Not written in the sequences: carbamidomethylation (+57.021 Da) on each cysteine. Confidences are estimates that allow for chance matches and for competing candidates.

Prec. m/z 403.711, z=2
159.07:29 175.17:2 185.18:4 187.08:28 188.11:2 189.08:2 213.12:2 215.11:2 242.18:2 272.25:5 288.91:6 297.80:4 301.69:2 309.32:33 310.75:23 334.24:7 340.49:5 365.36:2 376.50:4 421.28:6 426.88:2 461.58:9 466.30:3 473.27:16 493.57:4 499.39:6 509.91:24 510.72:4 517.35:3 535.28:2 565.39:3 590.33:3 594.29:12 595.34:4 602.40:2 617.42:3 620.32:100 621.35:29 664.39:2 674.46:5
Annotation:
175.17: y1 +R
272.25: y2 +P
473.27: y4 +SN
620.32: y5 +F
310.75: y5^2
187.08: b2 +SV
334.24: b3 +F
421.28: b4 +S
535.28: b5 +N
602.40: y5-H2O
517.35: b5-H2O
159.07: a2
621.35: y5+i
Proposed sequence: SVFSNPR
Posterior probability: 0.98
Other candidates: none
Calculated mass: 805.4083 Da | Bond coverage: 5 of 6 | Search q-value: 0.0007 | Observed mass: 805.407 Da | Order taken from the database: S1-V2

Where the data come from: Protein digestion was performed with trypsin. Acquired on LTQ Orbitrap Velos. MS2 resolution: low (0.5 m/z tolerance).